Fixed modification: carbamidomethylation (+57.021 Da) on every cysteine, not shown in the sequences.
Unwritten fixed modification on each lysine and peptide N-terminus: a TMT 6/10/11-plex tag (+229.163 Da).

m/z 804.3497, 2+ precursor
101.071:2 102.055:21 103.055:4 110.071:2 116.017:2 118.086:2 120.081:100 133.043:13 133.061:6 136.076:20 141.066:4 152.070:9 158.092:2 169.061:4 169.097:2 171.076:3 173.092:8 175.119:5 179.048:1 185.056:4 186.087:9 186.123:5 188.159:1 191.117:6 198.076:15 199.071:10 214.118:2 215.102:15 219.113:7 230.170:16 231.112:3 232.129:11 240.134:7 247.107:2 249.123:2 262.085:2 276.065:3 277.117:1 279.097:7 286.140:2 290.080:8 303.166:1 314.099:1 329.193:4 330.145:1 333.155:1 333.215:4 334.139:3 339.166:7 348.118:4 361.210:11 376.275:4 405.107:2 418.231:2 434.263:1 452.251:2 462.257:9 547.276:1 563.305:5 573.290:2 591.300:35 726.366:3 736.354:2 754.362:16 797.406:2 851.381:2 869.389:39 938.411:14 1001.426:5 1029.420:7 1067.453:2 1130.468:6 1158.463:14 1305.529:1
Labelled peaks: y1 = 118.09, y2 = 232.13, y3 = 303.17, b1 = 361.21, b2 = 462.26, b3 = 591.30, b4 = 754.36, b5 = 869.39, b6 = 1029.42, b7 = 1158.46, b8 = 1305.53, y2-H2O = 214.12, y2-NH3 = 215.10, y3-NH3 = 286.14, b3-H2O = 573.29, b4-H2O = 736.35, b5-H2O = 851.38, a1 = 333.22, a2 = 434.26, a3 = 563.31, a4 = 726.37, a6 = 1001.43, a7 = 1130.47, int. AN-CO = 158.09, int. AN = 186.09, int. FA-CO = 191.12, int. FA = 219.11, int. EF-CO = 249.12, int. CE-CO = 262.09, int. DC = 276.07, int. EF = 277.12, int. YD = 279.10, int. CE = 290.08, int. FAN = 333.16, int. DCE = 405.11, imm E = 102.06, imm F = 120.08, imm C(cam) = 133.04, imm Y = 136.08, intact tag = 230.17
Best match: MTEYDCEFANV (very strong)
PTMs: only the fixed ones
Theoretical neutral mass: 1606.6846 Da
Precursor mass error: +0.1 ppm
Backbone bonds with an ion: 10 of 10
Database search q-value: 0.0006
Protein: Dermatopontin (DPT, Q07507)
Residues: 191-201
Taxon: Homo sapiens
Order not shown by the fragments: none

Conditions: Source organism: Homo sapiens. The sample: run type: fraction series; material: corneal stroma tissue (surgical lenticule); clinical group: myopia; tmt channels: low myopia (3 pools) and high myopia (3 pools); fraction: fraction 2. Protein cleavage by trypsin. Recorded with HCD fragmentation (instrument: Q Exactive).